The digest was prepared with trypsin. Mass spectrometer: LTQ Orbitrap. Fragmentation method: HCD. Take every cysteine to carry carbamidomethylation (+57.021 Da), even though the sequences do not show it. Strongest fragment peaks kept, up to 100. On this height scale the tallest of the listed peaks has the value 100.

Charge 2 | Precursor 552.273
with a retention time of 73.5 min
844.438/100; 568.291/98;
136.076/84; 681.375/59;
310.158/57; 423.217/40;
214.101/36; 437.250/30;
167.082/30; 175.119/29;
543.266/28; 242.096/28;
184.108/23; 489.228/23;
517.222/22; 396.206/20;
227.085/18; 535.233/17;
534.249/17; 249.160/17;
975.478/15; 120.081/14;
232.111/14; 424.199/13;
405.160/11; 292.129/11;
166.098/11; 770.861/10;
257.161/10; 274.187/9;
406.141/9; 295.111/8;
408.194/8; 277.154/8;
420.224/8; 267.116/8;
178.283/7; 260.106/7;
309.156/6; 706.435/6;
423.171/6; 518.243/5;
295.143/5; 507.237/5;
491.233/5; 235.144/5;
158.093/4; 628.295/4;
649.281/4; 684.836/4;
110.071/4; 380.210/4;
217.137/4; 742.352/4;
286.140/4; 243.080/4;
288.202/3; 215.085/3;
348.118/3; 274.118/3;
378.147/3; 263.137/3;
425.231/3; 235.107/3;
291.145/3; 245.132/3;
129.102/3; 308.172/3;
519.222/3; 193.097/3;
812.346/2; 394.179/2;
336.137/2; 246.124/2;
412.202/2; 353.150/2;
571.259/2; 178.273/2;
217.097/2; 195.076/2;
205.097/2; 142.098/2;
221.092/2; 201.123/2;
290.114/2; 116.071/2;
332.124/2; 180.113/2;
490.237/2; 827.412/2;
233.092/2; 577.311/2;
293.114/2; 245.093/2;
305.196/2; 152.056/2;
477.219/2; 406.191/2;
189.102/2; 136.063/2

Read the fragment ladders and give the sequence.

Neutral precursor mass: 1102.531 Da, from m/z 552.273 at charge 2+.

From a start of water plus a proton (19.018), the y ions read from the C-terminal end:
y1 175.119: +156.101 = R
y2 274.187: +99.068 = V
y3 437.250: +163.063 = Y
y4 568.291: +131.041 = M
y5 681.375: +113.084 = L/I
y6 844.438: +163.063 = Y
y7 975.478: +131.040 = M
From the last y ion up to MH+: 128.06 = Q

Start at 1.007 (a proton) and follow the b series from the N-terminus:
b2 260.106: +259.099 = maybe C(+57.02) + V, or M + Q; order not shown
b3 423.171: +163.065 = Y

The peptide matched here is QMYIMYVR; its mass is calculated as 1102.530 Da. Note that the steps do not separate L from I.

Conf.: confident
Matched peaks: 136.076: imm(Y) | 158.093: y_1-NH3 | 175.119: y_1 | 217.137: IM-CO internal | 232.111: a_2 | 235.144: YV-CO internal | 242.096: b_2-H2O | 243.080: b_2-NH3 | 245.132: IM internal | 249.160: YI-CO internal | 257.161: y_2-NH3 | 260.106: b_2 | 263.137: YV internal | 267.116: MY-CO internal | 274.187: y_2 | 277.154: YI internal | 295.111: MY internal | 394.179: MYV internal | 405.160: b_3-H2O | 406.141: b_3-NH3 | 408.194: MYI internal | 420.224: y_3-NH3 | 423.171: b_3 | 437.250: y_3 | 518.243: b_4-H2O | 519.222: b_4-NH3 | 543.266: precursor-H2O^2 | 568.291: y_4 | 571.259: YIMY internal | 649.281: b_5-H2O | 681.375: y_5 | 812.346: b_6-H2O | 827.412: y_6-NH3 | 844.438: y_6 | 975.478: y_7